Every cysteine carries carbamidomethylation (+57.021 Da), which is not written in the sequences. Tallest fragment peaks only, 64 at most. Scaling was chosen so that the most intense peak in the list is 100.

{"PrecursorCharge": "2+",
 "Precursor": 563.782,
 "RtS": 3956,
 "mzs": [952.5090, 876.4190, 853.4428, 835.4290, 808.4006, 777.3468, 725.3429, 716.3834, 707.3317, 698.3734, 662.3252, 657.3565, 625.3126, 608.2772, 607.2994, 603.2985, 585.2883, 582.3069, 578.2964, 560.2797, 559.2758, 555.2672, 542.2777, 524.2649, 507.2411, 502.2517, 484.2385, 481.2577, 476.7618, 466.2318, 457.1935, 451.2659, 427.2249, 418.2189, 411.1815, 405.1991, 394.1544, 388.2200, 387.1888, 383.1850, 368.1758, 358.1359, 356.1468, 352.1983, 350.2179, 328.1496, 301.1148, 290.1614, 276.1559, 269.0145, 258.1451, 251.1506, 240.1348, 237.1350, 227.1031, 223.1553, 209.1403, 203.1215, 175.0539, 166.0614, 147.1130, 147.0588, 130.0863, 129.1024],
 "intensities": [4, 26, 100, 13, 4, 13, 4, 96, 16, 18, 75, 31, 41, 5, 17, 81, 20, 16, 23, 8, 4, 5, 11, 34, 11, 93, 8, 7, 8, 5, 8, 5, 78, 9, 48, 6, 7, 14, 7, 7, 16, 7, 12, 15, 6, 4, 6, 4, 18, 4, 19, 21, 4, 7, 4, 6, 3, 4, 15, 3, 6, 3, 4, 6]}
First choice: [Carbamyl]-MVHLTPEEK - probable
Modified residues: carbamylation on the N-terminus; Calculated mass: 1125.5488 Da; Cleavages seen: 8 of 8; Neutral mass: 1125.549 Da
Peaks accounted for: y7 = 853.4428, y6 = 716.3834, y4 = 502.2517, y5 = 603.2985, y7++ = 427.2249, b3 = 411.1815, b5 = 625.3126, b4 = 524.2649, internal HL = 251.1506, y5-H2O = 585.2883, y2-H2O = 258.1451, y2 = 276.1559, y6-H2O = 698.3734, b5-H2O = 607.2994, internal HLT = 352.1983, b1 = 175.0539, y7-H2O = 835.4290, internal PEE = 356.1468, y7-H2O++ = 418.2189, internal TPEE = 457.1935, y8++ = 476.7618, y4-H2O = 484.2385, internal VH = 237.1350, y3-H2O = 387.1888, a3 = 383.1850, internal HL-CO = 223.1553, y1 = 147.1130, y3 = 405.1991, y1-H2O = 129.1024, internal VHL = 350.2179, precursor-NH3++ = 555.2672, internal VHLT = 451.2659, internal PE = 227.1031, y8 = 952.5090, y1-NH3 = 130.0863, internal TPE = 328.1496, a1 = 147.0588, internal VH-CO = 209.1403

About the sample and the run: The analysed material came from Homo sapiens. Pilot study testing whether label-free phosphoproteome and total proteome profiling of small pre-treatment synovial biopsies from treatment-naive early rheumatoid arthritis patients can distinguish histological pathotypes and active kinase signalling. Eight biopsies were analysed, four of lymphoid and four of myeloid pathotype, and phosphosites were also correlated with clinical scores. Proteolysis was carried out with trypsin. Instrument: Q Exactive.